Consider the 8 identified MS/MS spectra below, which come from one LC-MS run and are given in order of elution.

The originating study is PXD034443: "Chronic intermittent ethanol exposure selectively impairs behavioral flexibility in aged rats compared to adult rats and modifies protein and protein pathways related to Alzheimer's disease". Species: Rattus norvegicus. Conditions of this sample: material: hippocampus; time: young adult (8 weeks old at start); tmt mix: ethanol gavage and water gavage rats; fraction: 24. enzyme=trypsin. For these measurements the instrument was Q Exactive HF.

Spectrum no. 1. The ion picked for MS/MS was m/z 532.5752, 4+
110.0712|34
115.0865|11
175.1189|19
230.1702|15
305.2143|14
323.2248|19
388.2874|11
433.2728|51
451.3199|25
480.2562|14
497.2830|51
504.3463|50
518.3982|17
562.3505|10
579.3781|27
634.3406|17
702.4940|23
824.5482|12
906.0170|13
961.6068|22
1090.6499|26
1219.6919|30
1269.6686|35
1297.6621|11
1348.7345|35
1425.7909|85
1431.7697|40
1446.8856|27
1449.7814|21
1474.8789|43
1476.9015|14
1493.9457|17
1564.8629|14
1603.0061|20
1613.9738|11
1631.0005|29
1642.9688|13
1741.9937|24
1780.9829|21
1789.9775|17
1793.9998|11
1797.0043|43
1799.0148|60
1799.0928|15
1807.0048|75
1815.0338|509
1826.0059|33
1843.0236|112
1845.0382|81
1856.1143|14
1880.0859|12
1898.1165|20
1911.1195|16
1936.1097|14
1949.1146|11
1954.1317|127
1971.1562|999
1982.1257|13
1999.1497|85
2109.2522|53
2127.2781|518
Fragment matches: 175.1189 (y(1) +R), 497.2830 (y(5)), 634.3406 (y(6) +H), 1493.9457 (b(7)), 1631.0005 (b(8) +H), 1799.0928 (b(10) +PA), 1856.1143 (b(11) +G), 480.2562 (y(5)-NH3), 1613.9738 (b(8)-NH3), 1603.0061 (a(8)), 2127.2781 (prec), 110.0712 (Imm-H), 305.2143 (tag ion)
Candidate: (tmtpro)-K(tmtpro)LRPLYNHPAGPR
Estimated confidence: good
PTMs: a TMTpro tag on the N-terminus and a TMTpro tag on K1
Calculated mass: 2126.2722 Da
Precursor mass error: -0.2 ppm
Matched intensity: 20%
Bonds covered: 5 of 12
Another precursor seems to contribute: (tmtpro)-SK(tmtpro)HEEETVQK(tmtpro)/4 at m/z 532.56, with 451.3199 (y(1)), 579.3781 (y(2)), 824.5482 (b(2)), 961.6068 (b(3)), 1090.6499 (b(4)), 1219.6919 (b(5)), 1348.7345 (b(6)), 1449.7814 (b(7))

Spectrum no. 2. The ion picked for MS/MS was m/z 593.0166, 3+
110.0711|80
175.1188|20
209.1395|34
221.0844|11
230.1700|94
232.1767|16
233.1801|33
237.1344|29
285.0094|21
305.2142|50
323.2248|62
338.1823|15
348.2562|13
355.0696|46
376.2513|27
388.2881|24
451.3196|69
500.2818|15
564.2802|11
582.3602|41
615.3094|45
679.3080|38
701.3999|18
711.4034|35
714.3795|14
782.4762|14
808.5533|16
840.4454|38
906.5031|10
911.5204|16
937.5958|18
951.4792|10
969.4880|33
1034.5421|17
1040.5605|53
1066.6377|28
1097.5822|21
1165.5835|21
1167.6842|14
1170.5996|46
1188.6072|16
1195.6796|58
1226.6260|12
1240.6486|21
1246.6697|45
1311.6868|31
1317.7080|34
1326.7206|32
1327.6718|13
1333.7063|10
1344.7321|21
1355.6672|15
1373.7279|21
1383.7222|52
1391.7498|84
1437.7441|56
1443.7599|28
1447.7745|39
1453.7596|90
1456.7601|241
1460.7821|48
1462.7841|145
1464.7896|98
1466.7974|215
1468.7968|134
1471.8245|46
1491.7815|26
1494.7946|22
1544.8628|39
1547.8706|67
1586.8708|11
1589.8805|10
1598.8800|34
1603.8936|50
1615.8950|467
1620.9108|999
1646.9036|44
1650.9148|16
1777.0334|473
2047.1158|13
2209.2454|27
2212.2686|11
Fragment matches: 451.3196 (y(1) +K(tmtpro)), 582.3602 (y(2) +M), 711.4034 (y(3) +E), 840.4454 (y(4) +E), 969.4880 (y(5) +E), 701.3999 (y(6)++ +K(tmtpro)), 376.2513 (b(1) +(tmtpro)-A), 808.5533 (b(2) +K(tmtpro)), 937.5958 (b(3) +E), 1066.6377 (b(4) +E), 1195.6796 (b(5) +E), 1326.7206 (b(6) +M), 951.4792 (y(5)-H2O), 348.2562 (a(1)), 1167.6842 (a(5)), 1777.0334 (prec), 305.2142 (tag ion)
Candidate: (tmtpro)-AK(tmtpro)EEEMK(tmtpro)
Estimated confidence: good
PTMs: a TMTpro tag on the N-terminus, a TMTpro tag on K2 and a TMTpro tag on K7
Calculated mass: 1776.0273 Da
Precursor mass error: +0.4 ppm
Matched intensity: 19%
Bonds covered: 6 of 6
Protein's organism: Rattus norvegicus

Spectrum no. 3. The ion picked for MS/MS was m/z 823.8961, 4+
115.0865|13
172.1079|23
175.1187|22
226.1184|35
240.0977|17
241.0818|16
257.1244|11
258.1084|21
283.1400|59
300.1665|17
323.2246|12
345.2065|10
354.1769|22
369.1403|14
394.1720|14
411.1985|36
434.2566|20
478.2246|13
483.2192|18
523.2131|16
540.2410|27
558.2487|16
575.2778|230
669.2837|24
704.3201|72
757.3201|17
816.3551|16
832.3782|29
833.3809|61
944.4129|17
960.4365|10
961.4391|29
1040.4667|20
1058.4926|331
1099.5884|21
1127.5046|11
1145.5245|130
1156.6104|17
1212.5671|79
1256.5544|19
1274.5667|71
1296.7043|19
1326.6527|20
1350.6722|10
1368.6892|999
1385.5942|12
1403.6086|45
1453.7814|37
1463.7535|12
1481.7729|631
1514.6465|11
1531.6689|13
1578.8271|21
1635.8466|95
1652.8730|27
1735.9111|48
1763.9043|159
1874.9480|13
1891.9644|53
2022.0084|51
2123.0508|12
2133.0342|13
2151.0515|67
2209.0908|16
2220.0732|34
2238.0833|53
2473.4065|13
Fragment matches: 175.1187 (y(1) +R), 478.2246 (y(4) +SSE), 575.2778 (y(5) +P), 704.3201 (y(6) +E), 832.3782 (y(7) +Q), 960.4365 (y(8) +Q), 434.2566 (b(1) +(tmtpro)-E), 558.2487 (y(5)-NH3), 1040.4667 (y(9)-NH3), 1127.5046 (y(10)-NH3), 757.3201 (y(13)-NH3++), 1463.7535 (b(11)-NH3)
Candidate: (tmtpro)-EGPRPEQGPDIPGQQEESPQQEPSSER
Estimated confidence: good
PTMs: a TMTpro tag on the N-terminus
Calculated mass: 3291.5564 Da
Precursor mass error: -0.3 ppm
Matched intensity: 11%
Bonds covered: 7 of 26

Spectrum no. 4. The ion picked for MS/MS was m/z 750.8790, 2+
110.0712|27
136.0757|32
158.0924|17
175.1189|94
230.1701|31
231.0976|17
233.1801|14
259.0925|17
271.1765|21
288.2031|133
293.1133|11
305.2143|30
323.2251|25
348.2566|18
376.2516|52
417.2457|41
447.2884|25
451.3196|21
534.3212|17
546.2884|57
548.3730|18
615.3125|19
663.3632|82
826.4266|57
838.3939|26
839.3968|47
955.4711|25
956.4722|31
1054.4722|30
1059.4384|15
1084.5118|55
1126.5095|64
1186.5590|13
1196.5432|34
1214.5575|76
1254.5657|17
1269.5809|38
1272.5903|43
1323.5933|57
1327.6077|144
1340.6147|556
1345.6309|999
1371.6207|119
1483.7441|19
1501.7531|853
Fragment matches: 175.1189 (y(1) +R), 288.2031 (y(2) +I), 417.2457 (y(3) +E), 546.2884 (y(4) +E), 838.3939 (y(6) +YE), 1054.4722 (y(8) +SE), 376.2516 (b(1) +(tmtpro)-A), 447.2884 (b(2) +A), 534.3212 (b(3) +S), 663.3632 (b(4) +E), 826.4266 (b(5) +Y), 955.4711 (b(6) +E), 1084.5118 (b(7) +E), 158.0924 (y(1)-NH3), 271.1765 (y(2)-NH3), 348.2566 (a(1)), 136.0757 (Imm-Y), 305.2143 (tag ion)
Candidate: (tmtpro)-AASEYEEEIR
Estimated confidence: firm
PTMs: a TMTpro tag on the N-terminus
Calculated mass: 1499.7428 Da
Precursor mass error: +0.4 ppm
Matched intensity: 20%
Bonds covered: 9 of 9
Protein's organism: Rattus norvegicus

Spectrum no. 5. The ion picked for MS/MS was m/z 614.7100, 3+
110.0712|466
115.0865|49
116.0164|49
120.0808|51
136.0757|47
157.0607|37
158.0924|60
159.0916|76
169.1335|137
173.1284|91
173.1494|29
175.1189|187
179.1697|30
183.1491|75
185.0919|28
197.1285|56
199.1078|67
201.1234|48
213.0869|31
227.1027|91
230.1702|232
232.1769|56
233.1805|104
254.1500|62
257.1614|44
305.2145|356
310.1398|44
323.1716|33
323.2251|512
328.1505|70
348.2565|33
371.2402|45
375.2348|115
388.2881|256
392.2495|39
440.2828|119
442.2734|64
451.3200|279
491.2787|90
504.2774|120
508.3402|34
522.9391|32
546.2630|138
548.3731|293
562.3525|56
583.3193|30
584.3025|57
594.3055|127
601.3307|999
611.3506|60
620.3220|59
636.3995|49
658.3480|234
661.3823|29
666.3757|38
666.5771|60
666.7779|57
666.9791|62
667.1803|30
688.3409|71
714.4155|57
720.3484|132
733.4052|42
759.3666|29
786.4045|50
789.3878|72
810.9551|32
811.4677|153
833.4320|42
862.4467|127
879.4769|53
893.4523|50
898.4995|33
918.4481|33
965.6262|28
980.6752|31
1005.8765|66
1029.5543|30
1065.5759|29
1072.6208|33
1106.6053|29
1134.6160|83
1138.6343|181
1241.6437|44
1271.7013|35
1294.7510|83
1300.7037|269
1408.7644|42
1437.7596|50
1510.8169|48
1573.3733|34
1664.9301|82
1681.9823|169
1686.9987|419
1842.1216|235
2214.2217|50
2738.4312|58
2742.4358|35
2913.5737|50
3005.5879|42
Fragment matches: 451.3200 (y(1) +K(tmtpro)), 548.3731 (y(2) +P), 980.6752 (y(3) +K(tmtpro)), 491.2787 (b(2) +(tmtpro)-AD), 620.3220 (b(3) +E), 733.4052 (b(4) +L), 862.4467 (b(5) +E), 1294.7510 (b(6) +K(tmtpro)), 348.2565 (a(1)), 1842.1216 (prec), 305.2145 (tag ion)
Candidate: (tmtpro)-ADELEK(tmtpro)PK(tmtpro)
Estimated confidence: good
PTMs: a TMTpro tag on the N-terminus, a TMTpro tag on K6 and a TMTpro tag on K8
Calculated mass: 1841.1080 Da
Precursor mass error: +0.1 ppm
Matched intensity: 16%
Bonds covered: 6 of 7
Protein's organism: Rattus norvegicus

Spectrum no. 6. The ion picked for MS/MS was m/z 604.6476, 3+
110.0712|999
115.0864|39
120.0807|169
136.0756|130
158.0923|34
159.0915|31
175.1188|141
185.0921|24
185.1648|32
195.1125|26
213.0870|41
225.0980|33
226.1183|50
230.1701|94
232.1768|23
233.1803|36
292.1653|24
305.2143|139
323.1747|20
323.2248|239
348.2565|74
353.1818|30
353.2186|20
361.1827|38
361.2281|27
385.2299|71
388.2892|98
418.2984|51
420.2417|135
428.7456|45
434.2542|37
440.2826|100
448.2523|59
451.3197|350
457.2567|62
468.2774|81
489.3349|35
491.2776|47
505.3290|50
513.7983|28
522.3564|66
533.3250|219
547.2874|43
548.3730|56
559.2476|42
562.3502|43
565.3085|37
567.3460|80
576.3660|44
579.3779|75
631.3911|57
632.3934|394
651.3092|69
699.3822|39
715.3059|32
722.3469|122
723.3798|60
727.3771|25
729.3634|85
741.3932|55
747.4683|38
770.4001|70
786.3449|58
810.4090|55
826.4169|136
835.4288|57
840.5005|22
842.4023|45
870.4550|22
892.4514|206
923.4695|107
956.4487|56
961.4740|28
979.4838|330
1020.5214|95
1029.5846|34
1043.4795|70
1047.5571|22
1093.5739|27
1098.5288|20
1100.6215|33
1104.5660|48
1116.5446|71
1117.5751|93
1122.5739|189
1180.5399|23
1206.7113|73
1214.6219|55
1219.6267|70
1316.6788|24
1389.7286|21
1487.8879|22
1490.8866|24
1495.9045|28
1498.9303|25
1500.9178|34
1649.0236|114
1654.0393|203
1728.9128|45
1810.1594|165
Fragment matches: 175.1188 (y(1) +R), 715.3059 (y(5)), 786.3449 (y(6) +A), 956.4487 (y(8) +GL), 1043.4795 (y(9) +S), 1180.5399 (y(10) +H), 420.2417 (b(1) +(tmtpro)-D), 533.3250 (b(2) +I), 632.3934 (b(3) +V), 385.2299 (b(4)++ +H), 428.7456 (b(5)++ +S), 457.2567 (b(6)++ +G), 513.7983 (b(7)++ +L), 158.0923 (y(1)-NH3), 651.3092 (y(5)-CH4SO), 722.3469 (y(6)-CH4SO), 835.4288 (y(7)-CH4SO), 892.4514 (y(8)-CH4SO), 979.4838 (y(9)-CH4SO), 1116.5446 (y(10)-CH4SO), 448.2523 (b(6)-H2O++), 810.4090 (b(12)-H2O++), 505.3290 (a(2)), 110.0712 (Imm-H), 136.0756 (Imm-Y), 305.2143 (tag ion)
Candidate: (tmtpro)-DIVHSGLAYTM(ox)ER
Estimated confidence: firm
PTMs: a TMTpro tag on the N-terminus and oxidation on M11
Calculated mass: 1810.9208 Da
Precursor mass error: +0.1 ppm
Matched intensity: 44%
Bonds covered: 9 of 12

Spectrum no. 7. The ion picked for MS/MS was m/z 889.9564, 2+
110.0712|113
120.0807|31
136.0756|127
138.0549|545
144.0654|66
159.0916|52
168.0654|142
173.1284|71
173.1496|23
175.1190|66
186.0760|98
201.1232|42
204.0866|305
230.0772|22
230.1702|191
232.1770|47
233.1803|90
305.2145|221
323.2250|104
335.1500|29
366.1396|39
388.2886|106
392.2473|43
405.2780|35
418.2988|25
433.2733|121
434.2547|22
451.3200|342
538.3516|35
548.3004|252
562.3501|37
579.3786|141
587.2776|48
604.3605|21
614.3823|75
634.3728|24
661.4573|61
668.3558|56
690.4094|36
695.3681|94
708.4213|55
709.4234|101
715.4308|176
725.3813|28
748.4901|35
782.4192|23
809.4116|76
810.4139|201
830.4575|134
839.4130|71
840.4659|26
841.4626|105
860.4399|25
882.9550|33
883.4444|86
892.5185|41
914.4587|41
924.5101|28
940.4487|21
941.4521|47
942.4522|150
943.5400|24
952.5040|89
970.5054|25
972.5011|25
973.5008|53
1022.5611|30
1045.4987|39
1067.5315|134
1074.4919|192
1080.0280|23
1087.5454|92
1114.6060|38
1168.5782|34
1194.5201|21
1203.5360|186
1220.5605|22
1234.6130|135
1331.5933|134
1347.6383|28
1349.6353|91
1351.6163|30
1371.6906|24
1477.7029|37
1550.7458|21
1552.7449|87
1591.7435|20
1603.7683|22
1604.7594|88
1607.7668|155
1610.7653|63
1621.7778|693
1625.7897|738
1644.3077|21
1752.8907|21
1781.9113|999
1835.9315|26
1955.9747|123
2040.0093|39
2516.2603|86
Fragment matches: 451.3200 (y(1) +K(tmtpro)), 579.3786 (y(2) +Q), 708.4213 (y(3) +E), 970.5054 (y(5) +MM), 433.2733 (b(1) +(tmtpro)-Q), 548.3004 (b(2) +D), 695.3681 (b(3) +F), 809.4116 (b(4) +N), 940.4487 (b(5) +M), 562.3501 (y(2)-NH3), 690.4094 (y(3)-H2O), 405.2780 (a(1)), 120.0807 (Imm-F), 305.2145 (tag ion)
Candidate: (tmtpro)-QDFNMMEQK(tmtpro)
Estimated confidence: good
PTMs: a TMTpro tag on the N-terminus and a TMTpro tag on K9
Calculated mass: 1777.8988 Da
Precursor mass error: -0.3 ppm
Matched intensity: 15%
Bonds covered: 8 of 8
Protein's organism: Rattus norvegicus

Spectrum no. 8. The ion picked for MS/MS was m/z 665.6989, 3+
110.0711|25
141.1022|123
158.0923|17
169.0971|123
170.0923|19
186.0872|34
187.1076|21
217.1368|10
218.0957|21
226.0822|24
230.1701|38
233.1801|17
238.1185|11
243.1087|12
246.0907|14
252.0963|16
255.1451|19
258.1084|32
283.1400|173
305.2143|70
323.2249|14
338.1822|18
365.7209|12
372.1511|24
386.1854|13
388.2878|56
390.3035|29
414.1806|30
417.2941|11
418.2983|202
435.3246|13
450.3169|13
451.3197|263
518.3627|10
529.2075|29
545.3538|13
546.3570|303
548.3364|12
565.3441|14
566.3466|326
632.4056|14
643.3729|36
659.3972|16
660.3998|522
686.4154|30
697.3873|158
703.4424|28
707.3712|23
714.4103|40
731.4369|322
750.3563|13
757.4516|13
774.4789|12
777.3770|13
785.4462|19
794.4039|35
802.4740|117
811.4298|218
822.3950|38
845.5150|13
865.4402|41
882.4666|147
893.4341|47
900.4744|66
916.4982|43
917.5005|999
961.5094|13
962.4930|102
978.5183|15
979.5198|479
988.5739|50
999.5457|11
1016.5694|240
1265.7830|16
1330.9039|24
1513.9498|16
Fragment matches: 451.3197 (y(1) +K(tmtpro)), 566.3466 (y(2) +D), 697.3873 (y(3) +M), 811.4298 (y(4) +N), 882.4666 (y(5) +A), 979.5198 (y(6) +P), 418.2983 (b(1) +(tmtpro)-L), 546.3570 (b(2) +Q), 660.3998 (b(3) +N), 731.4369 (b(4) +A), 802.4740 (b(5) +A), 917.5005 (b(6) +D), 1016.5694 (b(7) +V), 548.3364 (y(2)-H2O), 794.4039 (y(4)-NH3), 865.4402 (y(5)-NH3), 961.5094 (y(6)-H2O), 962.4930 (y(6)-NH3), 643.3729 (b(3)-NH3), 714.4103 (b(4)-NH3), 785.4462 (b(5)-NH3), 900.4744 (b(6)-NH3), 999.5457 (b(7)-NH3), 390.3035 (a(1)), 518.3627 (a(2)), 632.4056 (a(3)), 703.4424 (a(4)), 774.4789 (a(5)), 988.5739 (a(7)), 141.1022 (int(PA-CO)), 158.0923 (int(NA-CO)), 169.0971 (int(PA)), 186.0872 (int(NA)), 218.0957 (int(NM-CO)), 243.1087 (int(QN)), 246.0907 (int(NM)), 258.1084 (int(AAD)), 283.1400 (int(PAN)), 372.1511 (int(NAAD)), 414.1806 (int(PANM)), 529.2075 (int(PANMD)), 305.2143 (tag ion)
Candidate: (tmtpro)-LQNAADVPANMDK(tmtpro)
Estimated confidence: firm
PTMs: a TMTpro tag on the N-terminus and a TMTpro tag on K13
Calculated mass: 1994.0752 Da
Precursor mass error: -0.2 ppm
Matched intensity: 89%
Bonds covered: 12 of 12
Protein's organism: Rattus norvegicus